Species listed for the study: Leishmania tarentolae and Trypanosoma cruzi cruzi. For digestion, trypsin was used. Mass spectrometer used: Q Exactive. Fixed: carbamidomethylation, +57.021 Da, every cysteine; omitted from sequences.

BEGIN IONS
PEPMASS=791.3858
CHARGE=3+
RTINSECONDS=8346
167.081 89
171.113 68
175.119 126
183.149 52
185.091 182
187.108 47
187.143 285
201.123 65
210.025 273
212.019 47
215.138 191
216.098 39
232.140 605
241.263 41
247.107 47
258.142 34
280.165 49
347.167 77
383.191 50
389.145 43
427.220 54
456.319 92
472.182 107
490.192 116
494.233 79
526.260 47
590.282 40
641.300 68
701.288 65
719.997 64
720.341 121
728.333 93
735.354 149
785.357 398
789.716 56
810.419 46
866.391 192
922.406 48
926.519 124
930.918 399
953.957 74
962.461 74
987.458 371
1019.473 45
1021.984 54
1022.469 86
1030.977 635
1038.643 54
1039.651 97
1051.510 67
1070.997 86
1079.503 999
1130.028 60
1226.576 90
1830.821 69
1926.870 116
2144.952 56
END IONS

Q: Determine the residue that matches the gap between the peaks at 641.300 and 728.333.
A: The residue matching the gap of 87.033 is serine (S), residue mass 87.032.

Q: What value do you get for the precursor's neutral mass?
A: Using (m/z − 1.00728) × 3, the mass is 2371.136 Da.

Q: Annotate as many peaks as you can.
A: 167.081 (internal-PS-H2O), 175.119 (y_1), 185.091 (internal-PS), 187.143 (a_2), 201.123 (internal-SI), 215.138 (b_2), 232.140 (y_2), 347.167 (y_3), 427.220 (internal-PSIE), 494.233 (y_4), 641.300 (y_5), 728.333 (y_6), 735.354 (y_12^2+), 785.357 (y_7), 866.391 (y_14^2+), 922.406 (y_15-NH3^2+), 930.918 (y_15^2+), 987.458 (y_16^2+), 1021.984 (y_17-H2O^2+), 1022.469 (y_17-NH3^2+), 1030.977 (y_17^2+), 1070.997 (b_18^2+), 1079.503 (y_9), 1130.028 (y_19^2+)

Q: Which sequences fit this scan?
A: ITPSIEFDRSFFFGSFFN(deam)GR
P(correct): 99%